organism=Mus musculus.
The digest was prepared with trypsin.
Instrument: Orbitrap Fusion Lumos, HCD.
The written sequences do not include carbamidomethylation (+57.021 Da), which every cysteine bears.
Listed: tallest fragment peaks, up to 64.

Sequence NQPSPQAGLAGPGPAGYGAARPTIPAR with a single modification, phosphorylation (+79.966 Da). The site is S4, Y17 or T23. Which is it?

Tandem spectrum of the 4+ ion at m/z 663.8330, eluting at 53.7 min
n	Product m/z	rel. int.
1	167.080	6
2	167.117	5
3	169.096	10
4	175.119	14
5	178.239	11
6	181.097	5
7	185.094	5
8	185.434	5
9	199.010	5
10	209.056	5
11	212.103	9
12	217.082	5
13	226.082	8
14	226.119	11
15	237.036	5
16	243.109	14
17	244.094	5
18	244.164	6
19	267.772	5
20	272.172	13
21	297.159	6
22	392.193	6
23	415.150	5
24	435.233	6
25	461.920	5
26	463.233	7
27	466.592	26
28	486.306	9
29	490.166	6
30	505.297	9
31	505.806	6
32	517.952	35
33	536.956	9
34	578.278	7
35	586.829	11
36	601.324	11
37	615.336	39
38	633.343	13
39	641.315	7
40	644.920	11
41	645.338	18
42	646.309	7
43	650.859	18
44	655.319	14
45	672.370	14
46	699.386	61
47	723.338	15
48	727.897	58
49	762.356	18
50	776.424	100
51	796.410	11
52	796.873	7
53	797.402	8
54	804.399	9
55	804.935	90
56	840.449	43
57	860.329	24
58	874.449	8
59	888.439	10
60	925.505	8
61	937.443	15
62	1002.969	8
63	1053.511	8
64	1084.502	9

The site turns out to be S4: NQPS[Phospho]PQAGLAGPGPAGYGAARPTIPAR. The ion evidence from y14++ at 699.386, y16++ at 776.424 and y17++ at 804.935 matches a modified S4 and not a modification on Y17. y14++ at 699.386, y16++ at 776.424 and y17++ at 804.935: consistent with S4, not with T23.

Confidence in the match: 98%
Peak annotations:
y1: 175.119
y10++: 505.297
y11++: 586.829
y12++: 615.336
y13++: 650.859
y14++: 699.386
y14+++: 466.592
y15++: 727.897
y16++: 776.424
y16+++: 517.952
y17++: 804.935
y17+++: 536.956
y18++: 840.449
y20++: 925.505
b2: 243.109
b8: 860.329
b2-NH3: 226.082
b8-H3PO4: 762.356
internal PA: 169.096
internal GPG: 212.103
internal QP: 226.119
internal QPS[Phospho]P: 490.166